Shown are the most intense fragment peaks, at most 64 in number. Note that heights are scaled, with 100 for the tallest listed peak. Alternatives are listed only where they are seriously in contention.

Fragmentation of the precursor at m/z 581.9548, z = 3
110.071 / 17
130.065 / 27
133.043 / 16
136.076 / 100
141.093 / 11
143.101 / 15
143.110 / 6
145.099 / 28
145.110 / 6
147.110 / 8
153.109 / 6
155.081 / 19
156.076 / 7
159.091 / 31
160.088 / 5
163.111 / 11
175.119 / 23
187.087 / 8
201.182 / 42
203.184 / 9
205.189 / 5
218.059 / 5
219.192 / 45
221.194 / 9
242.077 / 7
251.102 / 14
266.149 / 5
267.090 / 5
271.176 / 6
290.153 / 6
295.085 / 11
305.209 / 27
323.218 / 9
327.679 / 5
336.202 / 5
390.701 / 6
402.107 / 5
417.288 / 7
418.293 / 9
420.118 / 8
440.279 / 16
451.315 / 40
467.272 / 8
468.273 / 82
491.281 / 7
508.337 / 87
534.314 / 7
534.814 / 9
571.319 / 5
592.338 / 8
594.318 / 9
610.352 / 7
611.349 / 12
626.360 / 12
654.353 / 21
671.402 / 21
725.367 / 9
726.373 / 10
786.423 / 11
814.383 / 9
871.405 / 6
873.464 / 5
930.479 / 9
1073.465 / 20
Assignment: (+304.21)-YWC(+57.02)GSDYGK(+304.21)
Assignment confidence: almost certain, 99%
Mods: an iTRAQ 8-plex tag on the N-terminus, carbamidomethylation on C3 and an iTRAQ 8-plex tag on K9 | Bonds covered: 8 of 8 | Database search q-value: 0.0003 | Observed mass: 1742.843 Da | Residues the ladder does not order: none
Ions assigned: 133.043 imm. C(cam), 136.076 imm. Y, 159.091 imm. W, 218.059 int. C(+57.02)G, 305.209 intact tag, 336.202 y3++, 420.118 int. C(+57.02)GSD, 440.279 a1+, 451.315 y1+, 468.273 b1+, 508.337 y2+, 626.360 a2+, 654.353 b2+, 671.402 y3+, 786.423 y4+, 814.383 b3+, 871.405 b4+, 873.464 y5+, 930.479 y6+, 1073.465 b6+

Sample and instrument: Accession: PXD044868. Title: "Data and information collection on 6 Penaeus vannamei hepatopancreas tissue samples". Organism(s): Penaeus vannamei. Conditions of this sample: material: hepatopancreas; treatment: white spot syndrome virus infection; time: 12 h post infection. Protease for the digest: trypsin. Data acquired on Q Exactive HF.